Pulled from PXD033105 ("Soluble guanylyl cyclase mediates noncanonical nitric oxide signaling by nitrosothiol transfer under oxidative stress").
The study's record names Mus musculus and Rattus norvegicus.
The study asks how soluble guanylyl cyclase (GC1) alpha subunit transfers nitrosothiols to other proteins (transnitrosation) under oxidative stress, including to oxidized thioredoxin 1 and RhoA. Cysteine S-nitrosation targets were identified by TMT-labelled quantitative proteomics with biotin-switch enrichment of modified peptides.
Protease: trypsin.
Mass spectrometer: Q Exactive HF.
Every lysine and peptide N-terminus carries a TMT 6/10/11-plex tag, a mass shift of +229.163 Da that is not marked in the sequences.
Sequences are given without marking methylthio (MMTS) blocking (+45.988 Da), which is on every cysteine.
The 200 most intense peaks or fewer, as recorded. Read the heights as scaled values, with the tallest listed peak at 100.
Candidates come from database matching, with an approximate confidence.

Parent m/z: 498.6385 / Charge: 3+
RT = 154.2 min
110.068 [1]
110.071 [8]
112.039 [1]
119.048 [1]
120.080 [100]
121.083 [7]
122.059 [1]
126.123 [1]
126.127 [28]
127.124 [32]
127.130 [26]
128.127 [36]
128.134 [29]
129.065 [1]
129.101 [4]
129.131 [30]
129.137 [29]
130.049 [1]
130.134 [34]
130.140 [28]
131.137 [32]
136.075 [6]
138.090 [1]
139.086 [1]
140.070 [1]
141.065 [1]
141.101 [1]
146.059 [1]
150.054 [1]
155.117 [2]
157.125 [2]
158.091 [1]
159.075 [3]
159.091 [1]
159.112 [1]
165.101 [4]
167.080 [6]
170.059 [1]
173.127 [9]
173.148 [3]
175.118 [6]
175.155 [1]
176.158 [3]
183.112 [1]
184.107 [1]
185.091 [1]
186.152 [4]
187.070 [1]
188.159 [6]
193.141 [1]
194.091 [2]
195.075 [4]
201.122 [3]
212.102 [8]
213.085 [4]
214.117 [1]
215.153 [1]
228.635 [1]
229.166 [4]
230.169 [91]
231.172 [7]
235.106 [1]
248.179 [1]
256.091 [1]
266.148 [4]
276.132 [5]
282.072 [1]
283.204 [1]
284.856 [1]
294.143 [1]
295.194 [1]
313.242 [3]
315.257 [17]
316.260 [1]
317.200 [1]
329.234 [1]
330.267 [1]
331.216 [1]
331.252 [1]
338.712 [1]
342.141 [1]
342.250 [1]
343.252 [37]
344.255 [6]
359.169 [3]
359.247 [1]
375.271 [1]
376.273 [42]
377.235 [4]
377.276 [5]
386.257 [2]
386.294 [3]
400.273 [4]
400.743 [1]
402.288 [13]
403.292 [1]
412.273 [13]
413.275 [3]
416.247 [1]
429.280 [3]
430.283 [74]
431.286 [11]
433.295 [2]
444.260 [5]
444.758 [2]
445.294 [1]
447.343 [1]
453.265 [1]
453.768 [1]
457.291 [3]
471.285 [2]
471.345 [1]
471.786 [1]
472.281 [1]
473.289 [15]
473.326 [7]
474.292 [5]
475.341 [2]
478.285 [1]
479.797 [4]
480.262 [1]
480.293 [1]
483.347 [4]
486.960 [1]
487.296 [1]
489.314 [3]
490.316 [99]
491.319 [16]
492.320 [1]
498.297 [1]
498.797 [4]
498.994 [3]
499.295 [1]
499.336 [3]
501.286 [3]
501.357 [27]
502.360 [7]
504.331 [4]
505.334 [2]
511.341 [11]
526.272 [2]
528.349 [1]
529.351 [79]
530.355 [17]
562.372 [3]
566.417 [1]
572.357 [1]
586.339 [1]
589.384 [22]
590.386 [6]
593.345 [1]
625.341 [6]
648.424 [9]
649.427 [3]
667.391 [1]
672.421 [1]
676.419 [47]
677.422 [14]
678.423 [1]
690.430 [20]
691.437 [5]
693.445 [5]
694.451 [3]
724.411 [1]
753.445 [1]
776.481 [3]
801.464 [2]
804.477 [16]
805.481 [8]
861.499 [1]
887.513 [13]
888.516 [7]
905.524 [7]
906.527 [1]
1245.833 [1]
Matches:
- LSVFQTVNK	firm
Mods: only the fixed ones | Chemical formula: C63[13C]8H118N14[15N]2O18 | Explained intensity: 84% | Cleavages seen: 8 of 8 | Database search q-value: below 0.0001 | From protein: Monocarboxylate transporter 1 (Slc16a1, P53987) | Residues: 236-244 | Stretches of unproven order: none
Ions assigned: 376.273 (y1) | 490.316 (y2) | 589.384 (y3) | 295.194 (y3^2) | 690.430 (y4) | 343.252 (b1) | 430.283 (b2) | 529.351 (b3) | 676.419 (b4) | 804.477 (b5) | 905.524 (b6) | 359.247 (y1-NH3) | 473.289 (y2-NH3) | 572.357 (y3-NH3) | 672.421 (y4-H2O) | 801.464 (y5-NH3) | 400.743 (y5-H2O^2) | 412.273 (b2-H2O) | 511.341 (b3-H2O) | 887.513 (b6-H2O) | 315.257 (a1) | 402.288 (a2) | 501.357 (a3) | 648.424 (a4) | 776.481 (a5) | 173.127 (internal-TV-CO) | 183.112 (internal-TV-H2O) | 201.122 (internal-TV) | 214.117 (internal-VN) | 276.132 (internal-FQ) | 120.080 (Imm-F) | 230.169 (tag ion) | 126.123 (reporter) | 126.127 (reporter) | 127.124 (reporter) | 127.130 (reporter) | 128.127 (reporter) | 128.134 (reporter) | 129.131 (reporter) | 129.137 (reporter) | 130.134 (reporter) | 130.140 (reporter) | 131.137 (reporter) | 121.083 (Imm-F 13C) | 231.172 (tag ion 13C) | 316.260 (a1 13C) | 344.255 (b1 13C) | 377.276 (y1 13C) | 403.292 (a2 13C) | 413.275 (b2-H2O 13C) | 431.286 (b2 13C) | 474.292 (y2-NH3 13C) | 491.319 (y2 13C) | 492.320 (y2 13C2) | 502.360 (a3 13C) | 530.355 (b3 13C) | 590.386 (y3 13C) | 649.427 (a4 13C) | 677.422 (b4 13C) | 678.423 (b4 13C2) | 691.437 (y4 13C) | 805.481 (b5 13C) | 888.516 (b6-H2O 13C) | 906.527 (b6 13C)